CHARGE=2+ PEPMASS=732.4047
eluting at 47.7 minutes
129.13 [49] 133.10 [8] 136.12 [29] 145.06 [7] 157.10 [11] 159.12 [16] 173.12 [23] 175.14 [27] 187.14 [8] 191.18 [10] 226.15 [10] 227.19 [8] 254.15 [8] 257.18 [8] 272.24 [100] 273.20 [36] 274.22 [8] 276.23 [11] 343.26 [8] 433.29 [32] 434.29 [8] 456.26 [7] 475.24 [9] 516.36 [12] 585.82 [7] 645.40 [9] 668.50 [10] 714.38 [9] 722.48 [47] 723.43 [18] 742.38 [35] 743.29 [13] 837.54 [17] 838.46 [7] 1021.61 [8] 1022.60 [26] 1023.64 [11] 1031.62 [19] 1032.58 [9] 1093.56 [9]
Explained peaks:
- y1-H2O, 157.10
- y1, 175.14
- y2-NH3, 257.18
- y2, 274.22
- b3, 433.29
- b3 isotope, 434.29
- y4-H2O or y9 2+, 516.36
- b11 2+, 645.40
- y6, 722.48
- b6, 742.38
- b6 isotope, 743.29
- y7, 837.54
- y7 isotope, 838.46
- y9, 1031.62
- y9 isotope, 1032.58
Leading candidate: YLRPPN[+0.9840]TSLFVR 80%

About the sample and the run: The sample originates from Mus musculus. Experimental condition: strain: embryonic stem cells; material: nuclear extract; genotype: FLAG-BMAL1 expressing; treatment: anti-FLAG immunoprecipitation; extract: anti-FLAG pull-down, on-bead tryptic digest. Digestion: trypsin. Instrument: LTQ Orbitrap; fragmentation: HCD. Fragment tolerance: 0.5 m/z.